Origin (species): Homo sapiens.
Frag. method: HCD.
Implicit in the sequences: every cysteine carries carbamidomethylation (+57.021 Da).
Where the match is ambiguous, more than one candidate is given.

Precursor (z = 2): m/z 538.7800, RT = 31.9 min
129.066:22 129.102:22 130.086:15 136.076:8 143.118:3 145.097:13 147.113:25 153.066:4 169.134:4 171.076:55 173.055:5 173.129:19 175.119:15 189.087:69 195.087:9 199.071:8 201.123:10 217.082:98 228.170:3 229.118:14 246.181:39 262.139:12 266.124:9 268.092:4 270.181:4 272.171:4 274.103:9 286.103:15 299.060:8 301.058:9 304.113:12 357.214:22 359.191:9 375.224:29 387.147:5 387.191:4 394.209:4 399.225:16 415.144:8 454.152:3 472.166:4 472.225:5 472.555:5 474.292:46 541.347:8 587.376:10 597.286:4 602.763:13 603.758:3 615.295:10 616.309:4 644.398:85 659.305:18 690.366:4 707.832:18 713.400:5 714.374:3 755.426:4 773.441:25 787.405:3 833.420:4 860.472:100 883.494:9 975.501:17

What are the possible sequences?
TDSEGIVEVK
How sure: 99%

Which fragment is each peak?
ion	m/z
y8+	860.472
b2+	217.082
y6+	644.398
a2+	189.087
y4+	474.292
y2+	246.181
y3+	375.224
y7+	773.441
y1+	147.113
y1-H2O+	129.102
y3-H2O+	357.214
y9+	975.501
int(EGIV)	399.225
y1-NH3+	130.086
b3-H2O+	286.103
int(VE)	229.118
b3+	304.113
int(VE-CO)	201.123
y5+	587.376
int(SEG)	274.103
b2-H2O+	199.071
b4-H2O+	415.144
int(SEGI)	387.191
y7-H2O+	755.426
b5-H2O+	472.166
int(GIV)	270.181
y2-H2O+	228.170

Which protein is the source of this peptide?
Complement factor I (CFI, P05156), residues 121 to 130.

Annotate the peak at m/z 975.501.
Identity of m/z 975.501: y9+ - the last 9 residues (DSEGIVEVK), charge 1+.

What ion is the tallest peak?
m/z 860.472 is assigned as y8+, that is, the last 8 residues (SEGIVEVK), charge 1+.

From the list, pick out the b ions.
b2 and b3.